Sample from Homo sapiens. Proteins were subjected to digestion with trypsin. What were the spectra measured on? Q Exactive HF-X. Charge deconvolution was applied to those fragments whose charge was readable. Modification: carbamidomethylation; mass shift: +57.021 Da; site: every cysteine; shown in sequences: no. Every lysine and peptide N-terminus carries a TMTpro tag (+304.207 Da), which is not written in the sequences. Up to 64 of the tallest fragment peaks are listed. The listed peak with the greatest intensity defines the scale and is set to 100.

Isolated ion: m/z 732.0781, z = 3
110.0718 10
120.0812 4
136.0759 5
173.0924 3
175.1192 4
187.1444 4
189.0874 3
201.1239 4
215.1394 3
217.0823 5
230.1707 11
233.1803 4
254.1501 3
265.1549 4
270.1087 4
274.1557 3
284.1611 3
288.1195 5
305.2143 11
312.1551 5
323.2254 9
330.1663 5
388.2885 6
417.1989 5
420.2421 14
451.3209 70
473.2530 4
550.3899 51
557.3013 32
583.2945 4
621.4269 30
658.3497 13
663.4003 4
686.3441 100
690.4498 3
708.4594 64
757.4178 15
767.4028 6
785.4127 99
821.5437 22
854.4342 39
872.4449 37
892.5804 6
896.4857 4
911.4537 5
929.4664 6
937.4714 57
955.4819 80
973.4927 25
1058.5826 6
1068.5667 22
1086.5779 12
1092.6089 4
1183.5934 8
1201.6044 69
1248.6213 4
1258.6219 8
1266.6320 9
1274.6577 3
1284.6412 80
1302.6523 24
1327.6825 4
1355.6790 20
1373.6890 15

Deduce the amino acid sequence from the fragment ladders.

Precursor (3+) at m/z 732.0781: neutral mass 2193.212 Da.

y ladder from the C-terminus, baseline water + proton = 19.018:
y1 451.3209: +432.3031 = K(+304.21)
y2 550.3899: +99.0690 = V
y3 621.4269: +71.0370 = A
y4 708.4594: +87.0325 = S
y5 821.5437: +113.0843 = L/I
y6 892.5804: +71.0367 = A
Gap between the last y ion and the whole peptide (MH+): 1301.64 = an unassigned stretch

b-ion ladder, read starting at the N-terminus, from a single proton (1.007):
b1 420.2421: +419.2348 = D with the terminal +304.21
b2 557.3013: +137.0592 = H
b3 686.3441: +129.0428 = E
b4 785.4127: +99.0686 = V
b5 872.4449: +87.0322 = S
b6 973.4927: +101.0478 = T
b7 1086.5779: +113.0852 = L/I
b8 1201.6044: +115.0265 = D
b9 1302.6523: +101.0479 = T
b10 1373.6890: +71.0367 = A

Answer: the peptide is DHEVSTLDTAISAVK, with calculated mass 2193.214 Da. The ladders do not distinguish L from I.

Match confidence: 99%
Fragment ions: 110.0718 [imm(H)], 173.0924 [int. TA], 187.1444 [int. TL-CO], 189.0874 [int. ST], 201.1239 [int. IS], 215.1394 [int. TL], 217.0823 [int. DT], 270.1087 [int. DTA-H2O], 288.1195 [int. DTA], 305.2143 [tag ion], 312.1551 [int. TLD-H2O], 330.1663 [int. TLD], 417.1989 [int. EVST], 420.2421 [b1], 451.3209 [y1], 550.3899 [y2], 557.3013 [b2], 621.4269 [y3], 658.3497 [a3], 686.3441 [b3], 690.4498 [y4-H2O], 708.4594 [y4], 757.4178 [a4], 767.4028 [b4-H2O], 785.4127 [b4], 821.5437 [y5], 854.4342 [b5-H2O], 872.4449 [b5], 892.5804 [y6], 955.4819 [b6-H2O], 973.4927 [b6], 1058.5826 [a7], 1068.5667 [b7-H2O], 1086.5779 [b7], 1183.5934 [b8-H2O], 1201.6044 [b8], 1274.6577 [a9], 1284.6412 [b9-H2O], 1302.6523 [b9], 1355.6790 [b10-H2O], 1373.6890 [b10]